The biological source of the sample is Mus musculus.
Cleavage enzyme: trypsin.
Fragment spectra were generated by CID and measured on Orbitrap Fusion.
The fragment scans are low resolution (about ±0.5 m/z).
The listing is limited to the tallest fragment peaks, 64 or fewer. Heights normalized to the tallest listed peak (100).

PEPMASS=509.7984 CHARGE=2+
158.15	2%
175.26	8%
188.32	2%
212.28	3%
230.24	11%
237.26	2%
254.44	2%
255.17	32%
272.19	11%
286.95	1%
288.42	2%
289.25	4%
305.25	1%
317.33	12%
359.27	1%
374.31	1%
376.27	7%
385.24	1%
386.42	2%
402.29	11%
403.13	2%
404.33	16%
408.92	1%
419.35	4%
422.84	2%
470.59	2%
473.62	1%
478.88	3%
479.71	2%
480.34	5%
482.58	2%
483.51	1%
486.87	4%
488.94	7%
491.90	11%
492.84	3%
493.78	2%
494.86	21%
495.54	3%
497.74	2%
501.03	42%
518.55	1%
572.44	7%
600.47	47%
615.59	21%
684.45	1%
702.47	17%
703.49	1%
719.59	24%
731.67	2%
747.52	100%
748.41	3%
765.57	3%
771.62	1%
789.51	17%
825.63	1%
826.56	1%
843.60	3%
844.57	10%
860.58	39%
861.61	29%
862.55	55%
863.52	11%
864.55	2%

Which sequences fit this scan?
(+229.16)-SSPVFPR
Match confidence: confident, 99%

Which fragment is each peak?
b5 = 747.52, b4 = 600.47, precursor-H2O^2 = 501.03, y5 = 615.59, y6 = 702.47, b2 = 404.33, b1 = 317.33, y3-NH3 = 402.29, y2 = 272.19, b6 = 844.57, y1 = 175.26, a4 = 572.44, a2 = 376.27, y3 = 419.35, a1 = 289.25, b5 13C = 748.41, b2-H2O = 386.42, y3-NH3 13C = 403.13, y6 13C = 703.49